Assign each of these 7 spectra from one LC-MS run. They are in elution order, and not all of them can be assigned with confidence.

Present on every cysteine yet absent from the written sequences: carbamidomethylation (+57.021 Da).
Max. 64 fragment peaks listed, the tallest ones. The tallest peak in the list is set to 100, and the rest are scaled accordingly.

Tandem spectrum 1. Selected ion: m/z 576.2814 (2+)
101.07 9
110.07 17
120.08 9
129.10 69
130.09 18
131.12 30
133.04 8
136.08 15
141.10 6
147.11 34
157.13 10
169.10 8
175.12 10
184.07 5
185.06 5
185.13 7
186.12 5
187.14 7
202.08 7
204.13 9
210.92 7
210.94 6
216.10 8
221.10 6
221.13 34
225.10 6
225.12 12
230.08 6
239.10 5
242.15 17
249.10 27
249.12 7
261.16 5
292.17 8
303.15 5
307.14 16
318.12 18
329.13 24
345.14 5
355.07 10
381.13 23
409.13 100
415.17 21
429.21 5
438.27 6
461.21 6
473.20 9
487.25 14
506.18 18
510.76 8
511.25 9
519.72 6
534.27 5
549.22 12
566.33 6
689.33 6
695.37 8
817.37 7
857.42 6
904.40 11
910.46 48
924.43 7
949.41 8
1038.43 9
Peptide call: KCSIEAGVCK
Est. probability: 0.80
Competing matches: another sequence or form, probability 0.20
Explained peaks: 147.11 = y1; 307.14 = y2; 534.27 = y5; 689.33 = b6; 129.10 = y1-H2O; 130.09 = y1-NH3; 133.04 = immonium C(cam)

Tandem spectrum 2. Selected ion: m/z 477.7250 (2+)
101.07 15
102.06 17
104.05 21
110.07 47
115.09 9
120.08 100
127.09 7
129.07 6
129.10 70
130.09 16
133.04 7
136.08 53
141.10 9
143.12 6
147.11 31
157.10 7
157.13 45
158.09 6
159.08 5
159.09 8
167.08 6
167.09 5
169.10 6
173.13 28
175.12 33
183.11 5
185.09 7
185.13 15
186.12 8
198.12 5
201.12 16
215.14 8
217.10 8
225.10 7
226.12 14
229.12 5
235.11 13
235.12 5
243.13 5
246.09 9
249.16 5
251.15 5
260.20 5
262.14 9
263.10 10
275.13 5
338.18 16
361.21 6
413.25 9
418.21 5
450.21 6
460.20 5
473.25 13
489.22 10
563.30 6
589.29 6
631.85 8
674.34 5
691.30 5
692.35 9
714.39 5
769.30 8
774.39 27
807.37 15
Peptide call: FDETTVDK
Est. probability: 0.95
Competing matches: nothing close
Modified residues: none
Residues whose order the peaks leave open: none
Explained peaks: 147.11 = y1; 262.14 = y2; 361.21 = y3; 563.30 = y5; 692.35 = y6; 807.37 = y7; 263.10 = b2; 129.10 = y1-H2O; 130.09 = y1-NH3; 674.34 = y6-H2O; 235.11 = a2; 102.06 = immonium E; 120.08 = immonium F

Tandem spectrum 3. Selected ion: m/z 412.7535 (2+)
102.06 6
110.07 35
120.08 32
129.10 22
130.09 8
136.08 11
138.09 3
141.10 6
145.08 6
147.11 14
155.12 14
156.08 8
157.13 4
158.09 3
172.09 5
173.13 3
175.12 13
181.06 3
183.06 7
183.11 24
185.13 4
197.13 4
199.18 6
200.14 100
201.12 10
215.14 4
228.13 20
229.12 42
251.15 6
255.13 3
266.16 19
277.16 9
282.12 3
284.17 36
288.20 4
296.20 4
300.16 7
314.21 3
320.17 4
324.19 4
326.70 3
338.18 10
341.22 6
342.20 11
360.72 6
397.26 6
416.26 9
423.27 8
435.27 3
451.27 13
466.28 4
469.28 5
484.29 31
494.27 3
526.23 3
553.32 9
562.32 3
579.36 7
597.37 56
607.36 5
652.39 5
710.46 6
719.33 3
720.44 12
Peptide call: NLLSIHK
Est. probability: 0.98
Competing matches: nothing close
Modified residues: none
Residues whose order the peaks leave open: none
Explained peaks: 147.11 = y1; 284.17 = y2; 397.26 = y3; 484.29 = y4; 597.37 = y5; 710.46 = y6; 228.13 = b2; 341.22 = b3; 129.10 = y1-H2O; 130.09 = y1-NH3; 266.16 = y2-H2O; 466.28 = y4-H2O; 579.36 = y5-H2O; 324.19 = b3-NH3; 200.14 = a2; 173.13 = internal LS-CO; 183.11 = internal LS-H2O; 201.12 = internal LS; 251.15 = internal IH; 296.20 = internal LLS-H2O; 314.21 = internal LLS; 320.17 = internal SIH-H2O; 338.18 = internal SIH; 451.27 = internal LSIH; 110.07 = immonium H

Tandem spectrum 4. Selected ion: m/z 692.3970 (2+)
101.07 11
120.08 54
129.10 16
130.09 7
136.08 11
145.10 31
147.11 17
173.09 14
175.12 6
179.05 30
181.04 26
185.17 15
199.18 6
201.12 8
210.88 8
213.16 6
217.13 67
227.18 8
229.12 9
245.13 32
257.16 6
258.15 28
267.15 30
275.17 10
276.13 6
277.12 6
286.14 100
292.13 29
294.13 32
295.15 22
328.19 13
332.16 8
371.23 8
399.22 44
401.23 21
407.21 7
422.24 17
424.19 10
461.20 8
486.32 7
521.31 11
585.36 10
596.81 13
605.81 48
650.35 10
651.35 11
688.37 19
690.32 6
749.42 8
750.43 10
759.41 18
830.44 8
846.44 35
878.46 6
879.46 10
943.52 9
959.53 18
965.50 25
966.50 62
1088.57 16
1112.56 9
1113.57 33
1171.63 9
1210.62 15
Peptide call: VIDLLNQAQLEK
Est. probability: 0.85
Competing matches: another sequence or form, probability 0.15
Modified residues: none
Residues whose order the peaks leave open: V1-I2, N6-E11
Explained peaks: 147.11 = y1; 830.44 = y7; 943.52 = y8; 1171.63 = y10; 213.16 = b2; 328.19 = b3; 129.10 = y1-H2O; 130.09 = y1-NH3; 258.15 = y2-H2O; 371.23 = y3-H2O; 407.21 = y7-NH3 2+; 185.17 = a2; 101.07 = immonium Q
Another precursor seems to contribute: TAPFSEVEVFQK, charge 2, m/z 691.36; its peaks: 173.09 = b2; 275.17 = y2; 422.24 = y3; 521.31 = y4; 650.35 = y5; 749.42 = y6; 878.46 = y7; 965.50 = y8; 1112.56 = y9

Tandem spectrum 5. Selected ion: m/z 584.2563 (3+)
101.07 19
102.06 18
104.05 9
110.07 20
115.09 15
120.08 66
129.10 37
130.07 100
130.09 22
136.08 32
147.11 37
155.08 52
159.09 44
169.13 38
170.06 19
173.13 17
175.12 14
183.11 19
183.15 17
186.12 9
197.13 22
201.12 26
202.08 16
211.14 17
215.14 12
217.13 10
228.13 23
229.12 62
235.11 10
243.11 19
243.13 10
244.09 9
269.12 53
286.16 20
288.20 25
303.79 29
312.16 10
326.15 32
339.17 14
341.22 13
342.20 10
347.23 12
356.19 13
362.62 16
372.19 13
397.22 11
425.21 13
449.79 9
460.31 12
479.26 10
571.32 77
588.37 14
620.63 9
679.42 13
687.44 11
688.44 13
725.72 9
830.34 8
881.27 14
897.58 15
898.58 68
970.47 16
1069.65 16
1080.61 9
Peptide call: no reliable match

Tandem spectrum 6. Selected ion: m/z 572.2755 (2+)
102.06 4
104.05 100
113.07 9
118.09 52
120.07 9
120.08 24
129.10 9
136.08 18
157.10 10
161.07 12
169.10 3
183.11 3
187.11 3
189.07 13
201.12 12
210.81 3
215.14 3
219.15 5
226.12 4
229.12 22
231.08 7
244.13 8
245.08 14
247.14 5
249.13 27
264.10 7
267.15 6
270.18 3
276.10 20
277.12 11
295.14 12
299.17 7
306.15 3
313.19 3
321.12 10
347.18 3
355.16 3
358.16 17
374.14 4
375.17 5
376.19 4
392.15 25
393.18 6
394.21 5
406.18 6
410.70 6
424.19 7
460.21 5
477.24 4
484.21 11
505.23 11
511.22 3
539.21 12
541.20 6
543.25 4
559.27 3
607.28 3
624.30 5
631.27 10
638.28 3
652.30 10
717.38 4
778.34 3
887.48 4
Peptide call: FDEIFVDMK
Est. probability: 0.30
Competing matches: another sequence or form, probability 0.70
Explained peaks: 393.18 = y3; 392.15 = b3; 505.23 = b4; 652.30 = b5; 129.10 = y1-H2O; 375.17 = y3-H2O; 374.14 = b3-H2O; 477.24 = a4; 624.30 = a5; 358.16 = internal DEI; 102.06 = immonium E; 104.05 = immonium M; 120.08 = immonium F

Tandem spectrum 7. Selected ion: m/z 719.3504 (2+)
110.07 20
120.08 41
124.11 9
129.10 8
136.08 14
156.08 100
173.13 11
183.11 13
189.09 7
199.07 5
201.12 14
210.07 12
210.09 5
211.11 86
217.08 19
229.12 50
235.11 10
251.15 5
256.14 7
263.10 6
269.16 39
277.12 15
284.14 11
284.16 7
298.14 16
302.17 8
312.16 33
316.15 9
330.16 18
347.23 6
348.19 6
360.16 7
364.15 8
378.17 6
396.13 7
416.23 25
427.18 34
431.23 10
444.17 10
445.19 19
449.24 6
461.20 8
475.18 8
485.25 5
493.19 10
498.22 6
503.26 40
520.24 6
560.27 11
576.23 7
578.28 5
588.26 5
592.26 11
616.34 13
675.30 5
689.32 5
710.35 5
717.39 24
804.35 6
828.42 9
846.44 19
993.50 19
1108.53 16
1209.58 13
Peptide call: no peptide assigned

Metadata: Sample species: Actinia fragacea. Experimental condition: extract: SDT buffer protein extract, trypsin digest. Digest: trypsin. Instrument used: Q Exactive HF. Fragmentation used: HCD.